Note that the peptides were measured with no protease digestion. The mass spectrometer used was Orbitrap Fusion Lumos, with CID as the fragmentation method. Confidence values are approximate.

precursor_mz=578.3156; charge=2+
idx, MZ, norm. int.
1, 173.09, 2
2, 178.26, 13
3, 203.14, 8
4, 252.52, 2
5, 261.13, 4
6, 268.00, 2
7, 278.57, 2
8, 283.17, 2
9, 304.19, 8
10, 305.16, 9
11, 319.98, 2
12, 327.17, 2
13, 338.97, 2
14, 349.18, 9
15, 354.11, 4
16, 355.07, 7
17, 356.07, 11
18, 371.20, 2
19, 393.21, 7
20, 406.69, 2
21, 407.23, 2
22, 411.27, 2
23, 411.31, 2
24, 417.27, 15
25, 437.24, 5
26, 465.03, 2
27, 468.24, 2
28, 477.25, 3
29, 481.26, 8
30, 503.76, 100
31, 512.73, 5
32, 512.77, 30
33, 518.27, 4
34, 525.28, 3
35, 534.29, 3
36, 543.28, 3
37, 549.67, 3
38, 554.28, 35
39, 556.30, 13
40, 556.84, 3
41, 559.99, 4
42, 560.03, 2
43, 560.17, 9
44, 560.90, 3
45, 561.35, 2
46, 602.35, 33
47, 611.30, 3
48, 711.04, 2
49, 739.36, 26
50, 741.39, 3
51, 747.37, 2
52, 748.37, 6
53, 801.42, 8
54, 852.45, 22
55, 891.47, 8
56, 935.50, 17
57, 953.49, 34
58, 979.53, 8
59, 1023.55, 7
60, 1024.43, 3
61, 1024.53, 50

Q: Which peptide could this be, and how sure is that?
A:
1. LPDDLGQLTAL | high

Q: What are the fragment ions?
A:
203.14  y2+
304.19  y3+
417.27  y4+
602.35  y6+
554.28  b5+
611.30  b6+
739.36  b7+
852.45  b8+
953.49  b9+
1024.53  b10+
173.09  internal TA

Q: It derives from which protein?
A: E3 ubiquitin-protein ligase LRSAM1 (LRSAM1, Q6UWE0), residues 96 to 106.

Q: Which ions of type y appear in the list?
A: y2, y3, y4 and y6.

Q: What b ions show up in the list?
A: b5, b6, b7, b8, b9 and b10.

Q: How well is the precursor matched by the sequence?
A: The theoretical value, m/z 578.3164, yields a relative error of -1.4 ppm.